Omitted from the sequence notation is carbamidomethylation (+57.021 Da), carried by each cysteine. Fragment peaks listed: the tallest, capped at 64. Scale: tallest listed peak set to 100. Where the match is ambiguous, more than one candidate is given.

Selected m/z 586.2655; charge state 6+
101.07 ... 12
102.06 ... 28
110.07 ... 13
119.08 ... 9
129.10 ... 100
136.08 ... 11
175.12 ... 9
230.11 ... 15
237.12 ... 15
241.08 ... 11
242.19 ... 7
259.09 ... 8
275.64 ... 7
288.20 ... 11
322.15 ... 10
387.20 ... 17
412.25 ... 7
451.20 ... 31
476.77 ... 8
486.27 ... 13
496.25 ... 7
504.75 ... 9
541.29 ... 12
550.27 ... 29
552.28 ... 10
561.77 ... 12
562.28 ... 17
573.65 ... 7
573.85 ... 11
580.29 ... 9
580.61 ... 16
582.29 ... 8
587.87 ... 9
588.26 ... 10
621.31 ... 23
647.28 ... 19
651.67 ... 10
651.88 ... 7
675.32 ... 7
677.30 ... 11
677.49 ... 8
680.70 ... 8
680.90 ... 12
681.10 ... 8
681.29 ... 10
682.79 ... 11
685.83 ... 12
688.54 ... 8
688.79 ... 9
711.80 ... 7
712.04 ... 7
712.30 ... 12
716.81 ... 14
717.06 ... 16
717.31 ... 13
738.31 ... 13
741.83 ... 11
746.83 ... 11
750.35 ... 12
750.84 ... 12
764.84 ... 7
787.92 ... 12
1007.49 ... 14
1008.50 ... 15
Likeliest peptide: IKETVVGKDDDDDDDHGDGHGGLKDDDVVEM(ox)R
Assignment confidence: 60%
Measured neutral mass: 3511.549 Da
Marked peaks: {"102.06": "Imm-E", "110.07": "Imm-H", "175.12": "y1", "242.19": "b2", "275.64": "y4 2+", "322.15": "y2", "387.20": "y3-CH4SO", "451.20": "y3", "476.77": "b9-H2O 2+", "486.27": "y4-CH4SO", "550.27": "y4", "675.32": "y12 2+", "764.84": "b14-NH3 2+"}

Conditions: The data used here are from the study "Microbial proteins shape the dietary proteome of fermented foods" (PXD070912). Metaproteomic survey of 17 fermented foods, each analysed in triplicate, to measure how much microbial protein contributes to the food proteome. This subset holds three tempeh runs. The sample: material: tempeh; extract: SDS lysate, S-Trap tryptic peptides. Proteolytic enzyme: trypsin. Fragment spectra were generated by HCD and measured on Orbitrap Exploris 480.